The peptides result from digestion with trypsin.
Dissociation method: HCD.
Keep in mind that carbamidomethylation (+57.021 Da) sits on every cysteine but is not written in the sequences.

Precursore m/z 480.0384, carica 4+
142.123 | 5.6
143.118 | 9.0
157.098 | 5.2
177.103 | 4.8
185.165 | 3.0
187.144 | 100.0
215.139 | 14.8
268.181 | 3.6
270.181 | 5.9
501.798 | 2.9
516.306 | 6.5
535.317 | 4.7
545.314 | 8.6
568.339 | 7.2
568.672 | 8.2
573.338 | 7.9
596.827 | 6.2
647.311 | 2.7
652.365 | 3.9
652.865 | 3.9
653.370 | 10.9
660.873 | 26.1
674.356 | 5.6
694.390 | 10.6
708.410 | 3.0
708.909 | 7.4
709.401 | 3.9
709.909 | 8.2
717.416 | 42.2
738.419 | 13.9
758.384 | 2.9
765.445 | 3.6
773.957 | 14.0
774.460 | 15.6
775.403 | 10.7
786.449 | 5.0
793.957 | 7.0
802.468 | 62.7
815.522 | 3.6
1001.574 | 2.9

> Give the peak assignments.
545.314  y(4)
674.356  y(5)
775.403  y(6)
1001.574  y(8)
660.873  y(10)(2+)
717.416  y(11)(2+)
773.957  y(12)(2+)
516.306  y(12)(3+)
802.468  y(13)(2+)
535.317  y(13)(3+)
568.339  y(14)(3+)
215.139  b(2)
758.384  y(6)-17
652.365  y(10)-17(2+)
708.410  y(11)-18(2+)
708.909  y(11)-17(2+)
765.445  y(12)-17(2+)
793.957  y(13)-17(2+)
187.144  a(2)
157.098  int(VG)
270.181  int(IVG)
568.672  y(14)(3+) 13C
652.865  y(10)-17(2+) 13C
774.460  y(12)(2+) 13C

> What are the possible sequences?
TIVGLLYRLLTENQRK
Certainty: 0.99

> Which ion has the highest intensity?
The peak at m/z 187.144 belongs to a(2), i.e. the first 2 residues (TI), charge 1+, minus CO.

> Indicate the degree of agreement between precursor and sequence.
Using the theoretical m/z of 480.0375, one obtains an error of +2.0 ppm.